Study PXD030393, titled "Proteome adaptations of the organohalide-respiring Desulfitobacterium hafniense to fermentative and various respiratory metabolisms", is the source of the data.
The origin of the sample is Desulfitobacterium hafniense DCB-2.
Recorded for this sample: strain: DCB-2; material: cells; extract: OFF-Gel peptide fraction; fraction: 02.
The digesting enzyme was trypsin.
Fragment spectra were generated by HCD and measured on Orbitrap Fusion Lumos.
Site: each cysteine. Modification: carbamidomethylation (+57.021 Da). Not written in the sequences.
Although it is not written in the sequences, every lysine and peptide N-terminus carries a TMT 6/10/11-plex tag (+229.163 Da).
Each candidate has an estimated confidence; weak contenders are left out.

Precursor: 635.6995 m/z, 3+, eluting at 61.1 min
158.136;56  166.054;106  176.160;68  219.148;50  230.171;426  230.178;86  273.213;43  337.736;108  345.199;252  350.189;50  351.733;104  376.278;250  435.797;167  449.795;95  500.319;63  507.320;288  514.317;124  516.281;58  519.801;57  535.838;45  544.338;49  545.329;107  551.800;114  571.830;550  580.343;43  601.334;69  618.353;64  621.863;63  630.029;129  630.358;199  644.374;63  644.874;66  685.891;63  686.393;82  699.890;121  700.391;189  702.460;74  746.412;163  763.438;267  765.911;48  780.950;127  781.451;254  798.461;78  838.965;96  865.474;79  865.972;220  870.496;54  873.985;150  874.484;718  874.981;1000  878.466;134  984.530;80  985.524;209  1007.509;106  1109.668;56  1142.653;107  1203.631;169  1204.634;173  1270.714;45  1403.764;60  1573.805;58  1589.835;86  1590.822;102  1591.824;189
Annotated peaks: y1 (376.28); y2 (507.32); y4 (763.44); y5 (878.47); y6 (1007.51); y8 (1203.63); y9++ (780.95); b1 (345.20); b2 (702.46); b2++ (351.73); b4++ (449.80); b5++ (514.32); b6 (1142.65); b6++ (571.83); b7 (1270.71); b8++ (699.89); y3-NH3 (618.35); y4-NH3 (746.41); parent-NH3+++ (630.03); whole tag (230.17); parent-NH3+++ isotope (630.36); b8++ isotope (700.39); y8 isotope (1204.63)
Top candidate: DKPVEDQQMK (prob. 99%)
PTMs: only the fixed ones | Elemental formula: C74[13C]12H144N17[15N]3O25S | Theoretical neutral mass: 1904.0646 Da | Error: +6.3 ppm | Intensity explained: 44% | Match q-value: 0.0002 | Protein: Peptidyl-prolyl cis-trans isomerase (Dhaf_2997, B8FYU7) | Residues: 153-162 | Organism: Desulfitobacterium hafniense | Order not fixed by the main ion series: P3-V4